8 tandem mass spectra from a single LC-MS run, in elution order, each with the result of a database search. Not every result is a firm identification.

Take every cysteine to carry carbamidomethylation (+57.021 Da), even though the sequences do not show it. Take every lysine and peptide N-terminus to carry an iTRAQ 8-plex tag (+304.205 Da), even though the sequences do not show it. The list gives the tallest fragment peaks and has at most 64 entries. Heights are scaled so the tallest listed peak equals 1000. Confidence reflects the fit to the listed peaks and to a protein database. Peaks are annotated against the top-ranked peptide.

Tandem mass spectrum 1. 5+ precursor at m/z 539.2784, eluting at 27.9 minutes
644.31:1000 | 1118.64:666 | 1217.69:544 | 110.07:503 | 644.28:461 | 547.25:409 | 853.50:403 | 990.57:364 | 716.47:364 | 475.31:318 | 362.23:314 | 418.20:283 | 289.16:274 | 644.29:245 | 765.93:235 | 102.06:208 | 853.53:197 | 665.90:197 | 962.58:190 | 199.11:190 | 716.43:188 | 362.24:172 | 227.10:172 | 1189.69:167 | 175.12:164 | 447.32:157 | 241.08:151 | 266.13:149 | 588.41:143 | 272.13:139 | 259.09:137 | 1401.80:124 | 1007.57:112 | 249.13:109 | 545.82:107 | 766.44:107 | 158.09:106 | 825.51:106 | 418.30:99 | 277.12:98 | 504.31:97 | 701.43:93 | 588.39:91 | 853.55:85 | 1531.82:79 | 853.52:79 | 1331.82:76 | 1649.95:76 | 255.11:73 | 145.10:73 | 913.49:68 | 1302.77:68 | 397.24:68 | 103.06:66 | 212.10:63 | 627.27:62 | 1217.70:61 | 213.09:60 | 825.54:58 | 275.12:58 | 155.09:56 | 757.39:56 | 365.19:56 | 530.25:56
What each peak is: 175.12 (y1) | 289.16 (y2) | 418.20 (y3) | 547.25 (y4) | 644.29 (y5) | 757.39 (y6) | 362.24 (b1) | 475.31 (b2) | 588.41 (b3) | 716.47 (b4) | 853.52 (b5) | 990.57 (b6) | 1118.64 (b7) | 1217.70 (b8) | 665.90 (b9++) | 1401.80 (b10) | 701.43 (b10++) | 765.93 (b11++) | 158.09 (y1-NH3) | 272.13 (y2-NH3) | 627.27 (y5-NH3) | 447.32 (a2) | 962.58 (a6) | 1189.69 (a8) | 199.11 (int(PE-CO)) | 227.10 (int(PE)) | 241.08 (int(EE-H2O)) | 249.13 (int(EF-CO)) | 259.09 (int(EE)) | 266.13 (int(QH)) | 275.12 (int(HH)) | 277.12 (int(EF)) | 365.19 (int(HQV)) | 102.06 (immonium E) | 110.07 (immonium H)
Rank 1: GILQHHQVIAEFEEIPEENR (confident)
Molecular formula: C112[13C]7H186N33[15N]O37
Theoretical neutral mass: 2691.3923 Da
Residues the ladder does not order: F12-E14

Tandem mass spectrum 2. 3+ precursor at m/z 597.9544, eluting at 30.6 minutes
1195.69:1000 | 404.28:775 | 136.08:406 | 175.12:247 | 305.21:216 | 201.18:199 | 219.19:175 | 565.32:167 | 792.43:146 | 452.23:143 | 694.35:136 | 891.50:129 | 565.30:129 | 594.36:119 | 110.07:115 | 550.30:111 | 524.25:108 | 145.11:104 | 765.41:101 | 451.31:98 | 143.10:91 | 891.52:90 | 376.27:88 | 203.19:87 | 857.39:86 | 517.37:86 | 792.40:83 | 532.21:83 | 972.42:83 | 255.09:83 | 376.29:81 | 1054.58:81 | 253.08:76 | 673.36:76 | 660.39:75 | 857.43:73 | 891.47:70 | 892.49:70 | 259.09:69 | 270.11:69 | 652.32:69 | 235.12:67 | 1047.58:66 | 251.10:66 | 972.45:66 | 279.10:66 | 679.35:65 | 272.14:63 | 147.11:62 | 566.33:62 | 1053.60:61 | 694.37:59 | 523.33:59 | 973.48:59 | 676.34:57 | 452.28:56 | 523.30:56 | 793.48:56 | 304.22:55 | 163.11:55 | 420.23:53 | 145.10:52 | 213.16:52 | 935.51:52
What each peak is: 175.12 (y1) | 452.23 (y3) | 565.30 (y4) | 694.35 (y5) | 857.43 (y6) | 972.45 (y7) | 404.28 (b1) | 673.36 (b4) | 935.51 (b6) | 272.14 (y2-NH3) | 676.34 (y5-H2O) | 376.29 (a1) | 270.11 (int(PDG)) | 532.21 (int(PDGFD)) | 136.08 (immonium Y) | 305.21 (cleaved tag)
Rank 1: VPDGFDYELYNR (confident)
Molecular formula: C75[13C]7H118N19[15N]O25
Theoretical neutral mass: 1790.8782 Da
Residues the ladder does not order: P2-G4, Y10-N11

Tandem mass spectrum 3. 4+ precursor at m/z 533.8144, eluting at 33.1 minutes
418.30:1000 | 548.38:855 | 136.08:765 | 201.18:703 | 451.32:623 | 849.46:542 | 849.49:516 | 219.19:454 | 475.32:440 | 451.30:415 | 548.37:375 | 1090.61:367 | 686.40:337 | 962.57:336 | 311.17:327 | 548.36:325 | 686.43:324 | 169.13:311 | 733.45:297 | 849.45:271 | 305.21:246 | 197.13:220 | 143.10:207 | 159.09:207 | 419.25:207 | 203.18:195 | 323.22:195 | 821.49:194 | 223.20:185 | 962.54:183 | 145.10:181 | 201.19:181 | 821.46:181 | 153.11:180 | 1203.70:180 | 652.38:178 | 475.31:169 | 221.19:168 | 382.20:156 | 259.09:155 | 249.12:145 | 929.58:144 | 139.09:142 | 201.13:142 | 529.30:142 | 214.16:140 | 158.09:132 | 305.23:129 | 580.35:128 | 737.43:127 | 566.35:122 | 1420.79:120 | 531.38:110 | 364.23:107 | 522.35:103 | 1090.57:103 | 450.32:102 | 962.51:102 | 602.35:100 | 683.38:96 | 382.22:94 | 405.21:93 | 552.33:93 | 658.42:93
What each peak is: 451.32 (y1) | 548.37 (y2) | 733.45 (y4) | 929.58 (y6) | 418.30 (b1) | 475.32 (b2) | 686.40 (b4) | 849.49 (b5) | 962.57 (b6) | 1090.61 (b7) | 1203.70 (b8) | 658.42 (a4) | 821.49 (a5) | 529.30 (precursor-H2O++++) | 311.17 (int(PVN)) | 382.20 (int(PVNA)) | 405.21 (int(YLQ)) | 136.08 (immonium Y)
Rank 1: LGPNYLQIPVNAPK (fairly confident) / LGPNYLQLPVNAPK (doubtful)
The I/L forms fit the peaks equally well.
Molecular formula: C85[13C]14H162N24[15N]2O25
Theoretical neutral mass: 2131.2615 Da
Residues the ladder does not order: P3-N4, P9-V10, N11-A12

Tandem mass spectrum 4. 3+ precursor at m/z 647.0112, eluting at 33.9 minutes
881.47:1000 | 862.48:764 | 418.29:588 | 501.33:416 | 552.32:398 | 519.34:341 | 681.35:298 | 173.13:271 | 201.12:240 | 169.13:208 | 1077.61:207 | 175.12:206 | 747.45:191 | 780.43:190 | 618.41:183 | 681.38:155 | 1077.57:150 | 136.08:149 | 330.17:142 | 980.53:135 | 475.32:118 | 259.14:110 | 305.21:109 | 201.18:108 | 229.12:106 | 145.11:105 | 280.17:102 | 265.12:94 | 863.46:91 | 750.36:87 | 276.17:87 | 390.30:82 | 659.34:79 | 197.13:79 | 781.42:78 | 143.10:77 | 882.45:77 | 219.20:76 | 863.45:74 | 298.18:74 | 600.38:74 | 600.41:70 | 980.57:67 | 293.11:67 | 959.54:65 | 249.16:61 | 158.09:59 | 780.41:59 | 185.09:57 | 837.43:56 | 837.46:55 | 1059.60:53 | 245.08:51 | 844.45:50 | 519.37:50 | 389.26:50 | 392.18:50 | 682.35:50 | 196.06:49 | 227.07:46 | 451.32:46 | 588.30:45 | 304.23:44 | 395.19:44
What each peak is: 175.12 (y1) | 276.17 (y2) | 389.26 (y3) | 552.32 (y4) | 681.35 (y5) | 780.43 (y6) | 881.47 (y7) | 980.53 (y8) | 1077.61 (y9) | 418.29 (b1) | 519.34 (b2) | 618.41 (b3) | 747.45 (b4) | 862.48 (b5) | 959.54 (b6) | 158.09 (y1-NH3) | 259.14 (y2-NH3) | 863.46 (y7-H2O) | 1059.60 (y9-H2O) | 588.30 (y10-NH3++) | 501.33 (b2-H2O) | 600.41 (b3-H2O) | 844.45 (b5-H2O) | 390.30 (a1) | 169.13 (int(PV-CO)) | 173.13 (int(TV-CO)) | 197.13 (int(PV)) | 201.12 (int(TV)) | 227.07 (int(ED-H2O)) | 229.12 (int(VE)) | 245.08 (int(ED)) | 265.12 (int(EY-CO)) | 280.17 (int(PVT-H2O)) | 293.11 (int(EY)) | 298.18 (int(PVT)) | 330.17 (int(TVE)) | 392.18 (int(VEY)) | 136.08 (immonium Y) | 305.21 (cleaved tag) | 682.35 (y5 13C)
Rank 1: LTVEDPVTVEYITR (confident)
Molecular formula: C80[13C]7H143N20[15N]O28
Theoretical neutral mass: 1938.0617 Da
Residues the ladder does not order: none

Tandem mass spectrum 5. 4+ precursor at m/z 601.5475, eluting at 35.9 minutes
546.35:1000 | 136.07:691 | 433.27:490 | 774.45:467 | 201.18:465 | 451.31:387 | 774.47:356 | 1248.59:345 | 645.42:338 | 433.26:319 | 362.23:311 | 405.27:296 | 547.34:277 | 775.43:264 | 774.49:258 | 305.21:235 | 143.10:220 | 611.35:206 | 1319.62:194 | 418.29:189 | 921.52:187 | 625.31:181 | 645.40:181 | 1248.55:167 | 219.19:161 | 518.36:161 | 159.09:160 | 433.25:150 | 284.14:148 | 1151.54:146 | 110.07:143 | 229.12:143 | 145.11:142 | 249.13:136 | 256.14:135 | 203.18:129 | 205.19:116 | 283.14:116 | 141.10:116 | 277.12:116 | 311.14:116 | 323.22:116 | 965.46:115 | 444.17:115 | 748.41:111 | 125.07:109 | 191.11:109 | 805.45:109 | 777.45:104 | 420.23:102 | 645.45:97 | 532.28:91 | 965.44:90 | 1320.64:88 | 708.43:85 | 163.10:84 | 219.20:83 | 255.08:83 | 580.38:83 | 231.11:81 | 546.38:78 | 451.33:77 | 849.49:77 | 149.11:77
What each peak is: 451.31 (y1) | 611.35 (y2) | 748.41 (y3) | 805.45 (y4) | 965.46 (y5) | 1151.54 (y6) | 1248.59 (y7) | 1319.62 (y8) | 362.23 (b1) | 433.27 (b2) | 546.35 (b3) | 645.42 (b4) | 774.47 (b5) | 921.52 (b6) | 405.27 (a2) | 518.36 (a3) | 229.12 (int(VE)) | 249.13 (int(EF-CO)) | 256.14 (int(PW-CO)) | 277.12 (int(EF)) | 283.14 (int(FY-CO)) | 284.14 (int(PW)) | 311.14 (int(FY)) | 444.17 (int(PWC)) | 110.07 (immonium H) | 136.07 (immonium Y) | 159.09 (immonium W) | 305.21 (cleaved tag) | 1320.64 (y8 13C)
Rank 1: GALVEFYAPWCGHCK (confident)
Molecular formula: C96[13C]14H163N27[15N]2O27S2
Theoretical neutral mass: 2402.2125 Da
Residues the ladder does not order: none

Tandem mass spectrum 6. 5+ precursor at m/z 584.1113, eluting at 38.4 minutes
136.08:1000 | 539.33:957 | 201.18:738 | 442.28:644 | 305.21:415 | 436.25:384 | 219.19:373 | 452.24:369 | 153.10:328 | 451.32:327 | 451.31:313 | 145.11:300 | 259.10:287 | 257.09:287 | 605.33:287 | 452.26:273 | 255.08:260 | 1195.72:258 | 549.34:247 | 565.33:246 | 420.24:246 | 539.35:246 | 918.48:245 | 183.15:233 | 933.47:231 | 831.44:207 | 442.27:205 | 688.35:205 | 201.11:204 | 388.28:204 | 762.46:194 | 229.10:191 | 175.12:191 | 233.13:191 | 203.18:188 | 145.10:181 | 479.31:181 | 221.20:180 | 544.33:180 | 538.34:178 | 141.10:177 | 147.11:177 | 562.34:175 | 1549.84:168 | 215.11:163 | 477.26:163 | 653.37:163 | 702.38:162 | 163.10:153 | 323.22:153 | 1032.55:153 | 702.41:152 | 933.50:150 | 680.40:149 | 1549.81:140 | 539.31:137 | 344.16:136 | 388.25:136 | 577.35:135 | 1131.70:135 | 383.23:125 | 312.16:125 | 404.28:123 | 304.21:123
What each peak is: 175.12 (y1) | 442.28 (y4) | 539.33 (y5) | 702.41 (y6) | 831.44 (y7) | 918.48 (y8) | 436.25 (b1) | 549.34 (b2) | 215.11 (y2-NH3) | 344.16 (int(PM[Oxidation]V)) | 136.08 (immonium Y)
Rank 1: MIPTKPM[Oxidation]VVETFSEYPPLGR (tentative) / M[Oxidation]IPTKPMVVETFSEYPPLGR (doubtful)
Positional isomers that this scan does not fully resolve.

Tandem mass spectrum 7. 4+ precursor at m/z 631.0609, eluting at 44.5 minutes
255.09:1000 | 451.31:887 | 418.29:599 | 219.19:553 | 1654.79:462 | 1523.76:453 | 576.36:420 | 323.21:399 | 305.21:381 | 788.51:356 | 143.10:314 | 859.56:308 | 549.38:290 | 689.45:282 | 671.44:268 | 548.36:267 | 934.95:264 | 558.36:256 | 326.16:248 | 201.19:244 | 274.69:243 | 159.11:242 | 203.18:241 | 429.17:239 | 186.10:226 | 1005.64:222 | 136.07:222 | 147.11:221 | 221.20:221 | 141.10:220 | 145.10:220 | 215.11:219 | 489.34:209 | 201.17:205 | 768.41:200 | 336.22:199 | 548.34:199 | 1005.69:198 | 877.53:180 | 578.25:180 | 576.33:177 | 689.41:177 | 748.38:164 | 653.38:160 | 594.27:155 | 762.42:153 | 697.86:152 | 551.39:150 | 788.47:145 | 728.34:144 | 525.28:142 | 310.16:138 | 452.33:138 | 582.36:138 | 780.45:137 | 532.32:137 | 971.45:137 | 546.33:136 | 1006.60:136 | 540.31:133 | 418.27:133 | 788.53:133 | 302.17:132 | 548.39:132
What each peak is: 451.31 (y1) | 582.36 (y2) | 653.38 (y3) | 768.41 (y4) | 418.29 (b1) | 489.34 (b2) | 697.86 (b9++) | 1523.76 (b10) | 1654.79 (b11) | 934.95 (b13++) | 578.25 (int(ERYE)) | 136.07 (immonium Y) | 305.21 (cleaved tag)
Rank 1: LAEQAERYEEMVDAMK (confident)
Molecular formula: C94[13C]14H177N27[15N]2O35S2
Theoretical neutral mass: 2520.2814 Da
Residues the ladder does not order: E3-E9

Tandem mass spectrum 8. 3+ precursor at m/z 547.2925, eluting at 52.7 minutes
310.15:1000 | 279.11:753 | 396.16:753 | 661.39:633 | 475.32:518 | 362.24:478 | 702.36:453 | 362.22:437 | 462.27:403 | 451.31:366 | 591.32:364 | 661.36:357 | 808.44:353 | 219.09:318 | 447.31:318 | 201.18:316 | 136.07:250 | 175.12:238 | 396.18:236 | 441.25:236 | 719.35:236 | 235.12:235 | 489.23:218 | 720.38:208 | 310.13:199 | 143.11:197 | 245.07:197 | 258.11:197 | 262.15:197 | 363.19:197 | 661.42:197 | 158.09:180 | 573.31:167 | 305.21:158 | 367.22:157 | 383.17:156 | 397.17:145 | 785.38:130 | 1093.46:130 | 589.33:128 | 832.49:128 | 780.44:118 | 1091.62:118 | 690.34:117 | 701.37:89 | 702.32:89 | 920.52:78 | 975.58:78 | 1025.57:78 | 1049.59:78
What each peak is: 175.12 (y1) | 262.15 (y2) | 363.19 (y3) | 462.27 (y4) | 591.32 (y5) | 719.35 (y6) | 362.24 (b1) | 475.32 (b2) | 661.39 (b4) | 808.44 (b5) | 1049.59 (b7) | 158.09 (y1-NH3) | 573.31 (y5-H2O) | 701.37 (y6-H2O) | 702.36 (y6-NH3) | 447.31 (a2) | 305.21 (cleaved tag)
Rank 1: GIADFLQEVTSR (confident)
Molecular formula: C65[13C]7H118N19[15N]O23
Theoretical neutral mass: 1638.8884 Da
Residues the ladder does not order: A3-D4

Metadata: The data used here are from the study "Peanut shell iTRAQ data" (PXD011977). In terms of species, the sample is from Arachis hypogaea. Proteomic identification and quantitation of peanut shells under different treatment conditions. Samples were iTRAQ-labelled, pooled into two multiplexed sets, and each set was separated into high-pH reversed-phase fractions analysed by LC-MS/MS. The sample: run type: fraction series; material: shell; extract: high-pH reversed-phase peptide fraction; itraq channels: mixed treatment conditions. Protein cleavage by trypsin. These spectra were measured on TripleTOF 5600.